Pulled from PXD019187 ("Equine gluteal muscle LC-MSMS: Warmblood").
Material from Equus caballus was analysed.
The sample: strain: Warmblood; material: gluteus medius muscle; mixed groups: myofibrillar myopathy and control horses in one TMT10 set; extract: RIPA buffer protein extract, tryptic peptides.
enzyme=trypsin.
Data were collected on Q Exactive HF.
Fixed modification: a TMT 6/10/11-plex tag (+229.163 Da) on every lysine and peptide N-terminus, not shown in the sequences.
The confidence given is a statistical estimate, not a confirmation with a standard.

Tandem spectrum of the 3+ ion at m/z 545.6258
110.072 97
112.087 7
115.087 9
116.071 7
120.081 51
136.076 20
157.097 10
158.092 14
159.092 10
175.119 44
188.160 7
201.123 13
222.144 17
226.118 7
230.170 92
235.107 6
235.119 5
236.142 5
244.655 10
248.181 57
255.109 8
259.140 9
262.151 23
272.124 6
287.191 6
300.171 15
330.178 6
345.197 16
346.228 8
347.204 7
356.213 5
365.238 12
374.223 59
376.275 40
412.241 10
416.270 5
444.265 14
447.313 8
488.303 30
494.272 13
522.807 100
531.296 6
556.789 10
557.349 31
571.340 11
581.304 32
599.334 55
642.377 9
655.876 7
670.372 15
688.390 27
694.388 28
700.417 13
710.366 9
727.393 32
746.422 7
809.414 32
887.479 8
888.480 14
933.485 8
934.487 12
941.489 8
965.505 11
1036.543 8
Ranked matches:
1. GSPQAGVDLSFATR (prob. 99%)
Mods: only the fixed ones
Molecular formula: C68[13C]4H116N19[15N]O23
Monoisotopic mass: 1633.8627 Da
Mass error: -4.3 ppm
Matched intensity: 45%
Source protein: Syntrophin beta 1 (SNTB1, A0A5F5PNE8)
Residues: 424-437
Precursor neutral mass: 1633.856 Da
Annotation:
110.072 97 unassigned
112.087 7 R-NH3 immonium
115.087 9 unassigned
116.071 7 unassigned
120.081 51 F immonium
136.076 20 unassigned
157.097 10 unassigned
158.092 14 y1-NH3+
159.092 10 unassigned
175.119 44 y1+
188.160 7 unassigned
201.123 13 unassigned
222.144 17 unassigned
226.118 7 unassigned
230.170 92 intact tag
235.107 6 unassigned
235.119 5 unassigned
236.142 5 unassigned
244.655 10 unassigned
248.181 57 unassigned
255.109 8 unassigned
259.140 9 y2-NH3+
262.151 23 unassigned
272.124 6 internal-GVD
287.191 6 b1+
300.171 15 unassigned
330.178 6 y3-NH3+
345.197 16 unassigned
346.228 8 a2+
347.204 7 y3+
356.213 5 b2-H2O+
365.238 12 unassigned
374.223 59 b2+
376.275 40 unassigned
412.241 10 unassigned
416.270 5 unassigned
444.265 14 unassigned
447.313 8 unassigned
488.303 30 unassigned
494.272 13 y4+
522.807 100 unassigned
531.296 6 unassigned
556.789 10 unassigned
557.349 31 unassigned
571.340 11 a4+
581.304 32 y5+
599.334 55 b4+
642.377 9 a5+
655.876 7 unassigned
670.372 15 b5+
688.390 27 unassigned
694.388 28 y6+
700.417 13 unassigned
710.366 9 b6-NH3+
727.393 32 b6+
746.422 7 unassigned
809.414 32 y7+
887.479 8 unassigned
888.480 14 unassigned
933.485 8 unassigned
934.487 12 unassigned
941.489 8 b8+
965.505 11 y9+
1036.543 8 y10+